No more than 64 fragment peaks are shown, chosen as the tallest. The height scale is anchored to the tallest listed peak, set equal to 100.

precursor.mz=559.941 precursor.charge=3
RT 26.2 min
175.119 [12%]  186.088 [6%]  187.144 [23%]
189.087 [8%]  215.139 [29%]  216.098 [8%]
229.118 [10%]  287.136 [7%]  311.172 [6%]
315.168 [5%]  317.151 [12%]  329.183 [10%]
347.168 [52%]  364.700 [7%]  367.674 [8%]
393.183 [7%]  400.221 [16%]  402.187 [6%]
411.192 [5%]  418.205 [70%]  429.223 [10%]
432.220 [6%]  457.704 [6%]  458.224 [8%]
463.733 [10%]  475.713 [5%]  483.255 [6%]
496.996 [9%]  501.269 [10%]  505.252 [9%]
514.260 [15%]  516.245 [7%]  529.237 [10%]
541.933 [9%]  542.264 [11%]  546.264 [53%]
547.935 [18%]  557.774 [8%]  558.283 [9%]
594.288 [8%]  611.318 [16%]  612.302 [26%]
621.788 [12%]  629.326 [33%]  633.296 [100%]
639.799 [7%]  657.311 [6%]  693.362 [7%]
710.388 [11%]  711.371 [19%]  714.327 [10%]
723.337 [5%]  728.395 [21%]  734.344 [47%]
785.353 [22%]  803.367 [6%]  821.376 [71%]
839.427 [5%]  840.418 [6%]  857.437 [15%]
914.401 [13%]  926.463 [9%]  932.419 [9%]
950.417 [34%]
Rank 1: LTNATGAVESTSQAGDR, 0.99
Modifications: none
Cleavages seen: 14 of 16
Measured neutral mass: 1676.801 Da
What each peak is: y6 at 633.296; y8 at 821.376; y4 at 418.205; y5 at 546.264; y3 at 347.168; y7 at 734.344; y9 at 950.417; b7 at 629.326; b2 at 215.139; b7-NH3 at 612.302; a2 at 187.144; b8 at 728.395; b8-NH3 at 711.371; b4 at 400.221; b7-H2O at 611.318; b9 at 857.437; y1 at 175.119; y6++ at 317.151; b8-H2O at 710.388; b3 at 329.183; b5 at 501.269; y5-NH3 at 529.237; internal VE at 229.118; b10-H2O at 926.463; b6 at 558.283; internal ST at 189.087; internal TN at 216.098; y7++ at 367.674; internal TNA at 287.136; y10-H2O++ at 516.245; y13++ at 639.799; internal NA at 186.088; b3-H2O at 311.172; y8-H2O at 803.367; y8-H2O++ at 402.187; b5-H2O at 483.255; b9-NH3 at 840.418; y9++ at 475.713; y15-H2O++ at 723.337; y8++ at 411.192; b9-H2O at 839.427

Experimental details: Sample: Homo sapiens. Fragmentation was done with HCD.